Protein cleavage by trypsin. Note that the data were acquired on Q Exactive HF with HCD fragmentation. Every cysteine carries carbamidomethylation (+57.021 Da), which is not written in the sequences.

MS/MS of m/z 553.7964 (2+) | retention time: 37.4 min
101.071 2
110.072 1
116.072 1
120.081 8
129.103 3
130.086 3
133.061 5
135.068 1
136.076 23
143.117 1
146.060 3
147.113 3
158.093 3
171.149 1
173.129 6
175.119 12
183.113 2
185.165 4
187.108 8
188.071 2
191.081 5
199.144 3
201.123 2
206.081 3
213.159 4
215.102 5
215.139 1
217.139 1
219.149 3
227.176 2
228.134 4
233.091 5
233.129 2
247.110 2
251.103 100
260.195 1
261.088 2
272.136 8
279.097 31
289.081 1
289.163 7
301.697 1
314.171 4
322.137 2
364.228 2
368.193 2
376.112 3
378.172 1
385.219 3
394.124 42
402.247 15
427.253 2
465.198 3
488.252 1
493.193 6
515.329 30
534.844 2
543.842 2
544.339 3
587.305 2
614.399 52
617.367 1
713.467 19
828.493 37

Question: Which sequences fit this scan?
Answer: DYDVVILNR (confidence 99%)

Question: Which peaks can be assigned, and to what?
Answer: 136.076 -> imm(Y), 158.093 -> y(1)-NH3, 171.149 -> int VV-CO, 175.119 -> y(1), 185.165 -> int VI-CO, 187.108 -> int DV-CO, 199.144 -> int VV, 213.159 -> int VI, 215.102 -> int DV, 227.176 -> int IL, 228.134 -> int LN, 251.103 -> a(2), 261.088 -> b(2)-H2O, 272.136 -> y(2)-NH3, 279.097 -> b(2), 289.163 -> y(2), 314.171 -> int DVV, 376.112 -> b(3)-H2O, 385.219 -> y(3)-NH3, 394.124 -> b(3), 402.247 -> y(3), 427.253 -> int DVVI, 465.198 -> a(4), 493.193 -> b(4), 515.329 -> y(4), 614.399 -> y(5), 713.467 -> y(6), 828.493 -> y(7)

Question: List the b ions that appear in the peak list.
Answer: b2, b3 and b4.

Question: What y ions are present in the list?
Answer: y1, y2, y3, y4, y5, y6 and y7.

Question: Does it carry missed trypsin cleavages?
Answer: None.

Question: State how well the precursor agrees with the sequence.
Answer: The m/z should be 553.7957 in theory, so the error is +1.3 ppm.